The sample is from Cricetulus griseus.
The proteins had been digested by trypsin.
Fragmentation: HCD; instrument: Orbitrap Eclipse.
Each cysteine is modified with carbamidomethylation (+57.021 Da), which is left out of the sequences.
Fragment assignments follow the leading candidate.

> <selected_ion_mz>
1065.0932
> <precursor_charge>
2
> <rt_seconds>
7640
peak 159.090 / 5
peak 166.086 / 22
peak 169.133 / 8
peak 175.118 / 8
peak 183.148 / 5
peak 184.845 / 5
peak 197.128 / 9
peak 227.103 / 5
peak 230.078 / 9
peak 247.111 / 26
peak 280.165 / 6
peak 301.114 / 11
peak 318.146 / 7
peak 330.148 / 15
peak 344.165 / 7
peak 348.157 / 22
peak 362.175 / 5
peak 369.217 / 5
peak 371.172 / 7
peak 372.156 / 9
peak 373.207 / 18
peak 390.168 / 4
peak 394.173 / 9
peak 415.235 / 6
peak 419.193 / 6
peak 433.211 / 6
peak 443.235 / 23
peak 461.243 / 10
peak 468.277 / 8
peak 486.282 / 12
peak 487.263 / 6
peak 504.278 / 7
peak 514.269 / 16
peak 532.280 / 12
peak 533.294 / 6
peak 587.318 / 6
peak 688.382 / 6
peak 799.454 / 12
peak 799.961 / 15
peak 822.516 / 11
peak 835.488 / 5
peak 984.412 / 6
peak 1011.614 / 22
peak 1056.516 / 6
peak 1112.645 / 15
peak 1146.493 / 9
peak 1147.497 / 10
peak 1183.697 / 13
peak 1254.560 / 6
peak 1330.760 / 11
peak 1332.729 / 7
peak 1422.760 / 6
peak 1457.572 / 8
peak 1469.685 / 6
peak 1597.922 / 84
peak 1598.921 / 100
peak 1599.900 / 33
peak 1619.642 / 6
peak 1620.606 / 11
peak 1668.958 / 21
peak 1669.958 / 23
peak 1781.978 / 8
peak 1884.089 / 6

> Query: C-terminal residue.
K = lysine.

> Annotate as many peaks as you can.
| m/z | ion |
|---|---|
| 227.103 | PE internal |
| 247.111 | b2+ |
| 330.148 | b3-H2O+ |
| 344.165 | M[Oxidation]TI-H2O internal |
| 348.157 | b3+ |
| 362.175 | M[Oxidation]TI internal |
| 373.207 | y3+ |
| 415.235 | PGLF internal |
| 433.211 | M[Oxidation]TIA internal |
| 443.235 | b4-H2O+ |
| 461.243 | b4+ |
| 468.277 | y4-H2O+ |
| 514.269 | b5-H2O+ |
| 532.280 | b5+ |
| 587.318 | PGLFAT internal |
| 688.382 | y6+ |
| 799.454 | y15++ |
| 799.961 | y15++ 13C |
| 1011.614 | y9+ |
| 1112.645 | y10+ |
| 1183.697 | y11+ |
| 1330.760 | y12+ |
| 1597.922 | y15+ |
| 1598.921 | y15+ 13C |
| 1668.958 | y16+ |
| 1669.958 | y16+ 13C |

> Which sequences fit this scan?
VM[Oxidation]TIAPGLFATPLLTTLPEK (confident, 99%)